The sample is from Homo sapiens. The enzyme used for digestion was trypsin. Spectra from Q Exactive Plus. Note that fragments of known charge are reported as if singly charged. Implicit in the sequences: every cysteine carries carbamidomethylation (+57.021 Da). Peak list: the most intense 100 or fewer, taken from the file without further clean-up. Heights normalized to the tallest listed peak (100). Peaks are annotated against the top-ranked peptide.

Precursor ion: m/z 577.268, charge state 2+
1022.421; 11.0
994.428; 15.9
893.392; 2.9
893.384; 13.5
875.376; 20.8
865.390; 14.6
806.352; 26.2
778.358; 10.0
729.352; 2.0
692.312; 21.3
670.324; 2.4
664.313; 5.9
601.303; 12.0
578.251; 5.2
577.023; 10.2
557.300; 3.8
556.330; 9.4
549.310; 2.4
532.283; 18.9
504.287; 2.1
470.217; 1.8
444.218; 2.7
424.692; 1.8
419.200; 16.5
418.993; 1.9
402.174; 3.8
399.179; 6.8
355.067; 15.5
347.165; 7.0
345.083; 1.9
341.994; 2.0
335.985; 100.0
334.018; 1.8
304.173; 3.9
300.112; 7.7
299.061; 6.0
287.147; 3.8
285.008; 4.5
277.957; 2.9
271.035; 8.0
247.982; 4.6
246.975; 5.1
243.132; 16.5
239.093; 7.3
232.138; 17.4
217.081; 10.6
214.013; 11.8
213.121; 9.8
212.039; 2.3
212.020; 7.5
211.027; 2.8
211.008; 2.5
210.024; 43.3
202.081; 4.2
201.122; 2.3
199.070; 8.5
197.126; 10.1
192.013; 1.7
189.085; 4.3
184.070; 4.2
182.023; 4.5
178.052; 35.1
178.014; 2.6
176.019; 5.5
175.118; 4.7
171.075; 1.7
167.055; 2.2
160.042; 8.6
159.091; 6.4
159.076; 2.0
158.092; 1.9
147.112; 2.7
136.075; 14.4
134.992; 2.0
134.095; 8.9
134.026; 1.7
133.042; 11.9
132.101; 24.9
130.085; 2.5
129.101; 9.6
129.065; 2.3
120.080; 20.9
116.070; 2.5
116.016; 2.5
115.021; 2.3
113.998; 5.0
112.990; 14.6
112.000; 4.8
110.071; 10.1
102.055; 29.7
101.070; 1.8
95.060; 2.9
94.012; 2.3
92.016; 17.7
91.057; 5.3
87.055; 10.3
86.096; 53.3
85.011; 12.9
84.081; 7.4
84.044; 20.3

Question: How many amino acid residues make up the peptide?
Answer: It contains 9 residues.

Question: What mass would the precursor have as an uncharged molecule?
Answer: (m/z − 1.00728) × 2 = 1152.521 Da.

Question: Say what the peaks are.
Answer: imm(L/I) (86.096); imm(E) (102.055); b6 (806.352); y1 (132.101); b5 (692.312); imm(F) (120.080); b7-H2O (875.376); imm(E-H2O) (84.044); b4 (532.283); b3 (419.200); y2-H2O (243.132); a8 (994.428); a7 (865.390); imm(C(cam)) (133.042); b8 (1022.421); imm(N) (87.055); a6 (778.358); a5 (664.313); b2 (304.173); b3-NH3 (402.174); b2-NH3 (287.147); b7 (893.392); a4 (504.287)

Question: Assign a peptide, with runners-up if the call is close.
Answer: FRDLCNSEL, very high

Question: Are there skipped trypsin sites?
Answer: 1, after R2.